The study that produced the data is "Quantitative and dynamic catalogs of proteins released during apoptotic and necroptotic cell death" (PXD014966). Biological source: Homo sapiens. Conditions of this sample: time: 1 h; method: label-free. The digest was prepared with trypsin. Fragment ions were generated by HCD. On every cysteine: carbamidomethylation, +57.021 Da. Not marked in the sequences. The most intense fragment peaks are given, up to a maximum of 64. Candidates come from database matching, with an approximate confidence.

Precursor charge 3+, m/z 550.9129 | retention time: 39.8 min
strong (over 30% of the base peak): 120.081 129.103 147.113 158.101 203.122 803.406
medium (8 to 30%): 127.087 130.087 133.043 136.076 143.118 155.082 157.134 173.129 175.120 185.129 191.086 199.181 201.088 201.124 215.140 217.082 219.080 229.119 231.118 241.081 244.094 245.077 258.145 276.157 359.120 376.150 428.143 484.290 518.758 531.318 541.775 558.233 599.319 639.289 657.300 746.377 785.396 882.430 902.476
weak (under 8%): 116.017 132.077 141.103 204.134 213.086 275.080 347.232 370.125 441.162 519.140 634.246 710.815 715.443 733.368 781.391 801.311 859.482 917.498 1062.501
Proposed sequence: MVDENCVGFDHTVK 0.99
Calculated monoisotopic mass: 1649.7178 Da
Explained intensity: 56%
Bond coverage: 9 of 13
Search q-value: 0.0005
Protein match: Multifunctional protein CAD (CAD, P27708)
Location: 782-795
Precursor neutral mass: 1649.717 Da
Peaks accounted for: 120.08 = immonium F; 129.10 = y1-H2O; 130.09 = y1-NH3; 133.04 = immonium C(cam); 147.11 = y1; 173.13 = internal TV-CO; 201.12 = internal TV; 203.12 = a2; 217.08 = internal DE-CO; 231.12 = b2; 244.09 = internal EN; 245.08 = internal DE; 275.08 = internal NC; 347.23 = y3; 359.12 = internal DEN; 484.29 = y4; 599.32 = y5; 710.82 = y12++; 746.38 = y6; 785.40 = y7-H2O; 803.41 = y7; 902.48 = y8; 1062.50 = y9